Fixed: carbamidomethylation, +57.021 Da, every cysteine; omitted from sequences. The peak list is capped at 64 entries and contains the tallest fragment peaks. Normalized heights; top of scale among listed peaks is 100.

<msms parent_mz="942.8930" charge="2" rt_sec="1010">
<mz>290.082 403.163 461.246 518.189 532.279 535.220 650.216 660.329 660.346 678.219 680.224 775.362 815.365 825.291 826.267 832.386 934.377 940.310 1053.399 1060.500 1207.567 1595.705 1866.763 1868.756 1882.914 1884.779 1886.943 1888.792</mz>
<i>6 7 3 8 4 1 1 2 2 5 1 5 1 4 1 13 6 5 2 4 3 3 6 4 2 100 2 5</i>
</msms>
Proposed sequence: CELDCFDLGDQANATR (confidence 99%)
Monoisotopic mass: 1883.7778 Da
From protein: Uncharacterized protein (Amuc_1910, B2UNK8)
Residues: 309-324
Observed mass: 1883.771 Da
Assigned peaks: b2 at 290.08, b3 at 403.16, y4 at 461.25, b4 at 518.19, y5 at 532.28, y6 at 660.35, b5 at 678.22, y7 at 775.36, y8-NH3 at 815.37, b6 at 825.29, y8 at 832.39, precursor-NH3(2+) at 934.38, b7 at 940.31, b8 at 1053.40, y10 at 1060.50, y11 at 1207.57, y14 at 1595.71, precursor at 1884.78

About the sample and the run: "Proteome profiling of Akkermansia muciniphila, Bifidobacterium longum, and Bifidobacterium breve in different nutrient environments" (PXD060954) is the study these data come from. The sample derives from Akkermansia muciniphila ATCC BAA-835. Conditions of this sample: strain: ATCC BAA-835; treatment: monoculture; medium: BHI base medium; material: cell pellet; time: 24 h. Digested with trypsin. Which instrument? timsTOF Pro.